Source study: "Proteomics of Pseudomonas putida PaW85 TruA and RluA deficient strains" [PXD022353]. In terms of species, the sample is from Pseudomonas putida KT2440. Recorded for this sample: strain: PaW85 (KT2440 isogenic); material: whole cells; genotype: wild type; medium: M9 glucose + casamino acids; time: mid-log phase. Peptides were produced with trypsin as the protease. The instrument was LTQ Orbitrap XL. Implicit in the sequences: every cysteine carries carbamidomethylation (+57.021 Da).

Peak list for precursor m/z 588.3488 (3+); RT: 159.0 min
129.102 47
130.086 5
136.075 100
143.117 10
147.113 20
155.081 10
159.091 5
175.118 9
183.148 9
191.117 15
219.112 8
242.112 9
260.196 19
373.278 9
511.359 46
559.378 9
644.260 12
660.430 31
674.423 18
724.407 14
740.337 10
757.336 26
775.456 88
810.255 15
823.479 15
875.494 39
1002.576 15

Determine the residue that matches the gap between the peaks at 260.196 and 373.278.
A difference of 113.082 is observed; it matches leucine or isoleucine (L/I), residue mass 113.084.

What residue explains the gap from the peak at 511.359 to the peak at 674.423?
They sit 163.064 apart, and that matches tyrosine (Y) (residue mass 163.063).

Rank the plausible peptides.
KVVLAYSGGLDTSVILK [99%]

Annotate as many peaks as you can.
y1 (147.11), y2 (260.20), y3 (373.28), y5 (559.38), y6 (660.43), y7 (775.46), y10 (1002.58), b5 (511.36), b6 (674.42), b9 (875.49), y1-H2O (129.10), y1-NH3 (130.09), immonium Y (136.08)

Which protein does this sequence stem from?
Argininosuccinate synthase (argG, P59604), residues 6 to 22.